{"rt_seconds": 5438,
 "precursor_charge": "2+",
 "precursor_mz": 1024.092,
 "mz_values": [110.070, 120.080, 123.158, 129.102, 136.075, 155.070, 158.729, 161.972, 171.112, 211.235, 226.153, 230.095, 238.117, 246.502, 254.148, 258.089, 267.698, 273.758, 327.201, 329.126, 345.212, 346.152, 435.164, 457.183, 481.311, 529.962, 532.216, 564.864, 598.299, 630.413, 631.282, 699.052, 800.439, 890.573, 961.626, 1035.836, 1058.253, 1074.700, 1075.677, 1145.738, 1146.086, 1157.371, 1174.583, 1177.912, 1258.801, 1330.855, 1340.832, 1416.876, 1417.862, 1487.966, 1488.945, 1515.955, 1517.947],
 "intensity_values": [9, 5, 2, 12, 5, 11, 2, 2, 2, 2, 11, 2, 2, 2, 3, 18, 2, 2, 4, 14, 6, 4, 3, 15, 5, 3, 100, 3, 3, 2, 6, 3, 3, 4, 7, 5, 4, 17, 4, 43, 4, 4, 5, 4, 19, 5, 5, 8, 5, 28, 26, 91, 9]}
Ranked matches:
1) SPLRPLLLALALASVPC[Carbamidomethyl]AQG (90%)
Calculated monoisotopic mass: 2046.1660 Da | Intensity explained: 67% | Source protein: Syncollin (SYCN, Q0VAF6) | Residues: 2-21 | Species: Homo sapiens | Observed mass: 2046.169 Da | Order taken from the database: S1-L8, A13-S14, C17-G20
Matched peaks: internal-PC[Carbamidomethyl]-CO (230.10) | internal-PC[Carbamidomethyl] (258.09) | internal-PC[Carbamidomethyl]A (329.13) | y4+ (435.16) | internal-PC[Carbamidomethyl]AQ (457.18) | y5+ (532.22) | b11-NH3++ (564.86) | y6+ (631.28) | b8+ (890.57) | b9+ (961.63) | b10+ (1074.70) | b11+ (1145.74) | b12+ (1258.80) | b14+ (1416.88) | a15+ (1487.97) | b15+ (1515.96)

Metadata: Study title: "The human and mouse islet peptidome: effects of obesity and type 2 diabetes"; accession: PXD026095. The study covers Homo sapiens and Mus musculus. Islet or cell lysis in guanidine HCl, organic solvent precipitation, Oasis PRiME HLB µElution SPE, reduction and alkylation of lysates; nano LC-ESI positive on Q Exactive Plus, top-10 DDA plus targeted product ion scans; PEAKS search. No protease was used to prepare these peptides.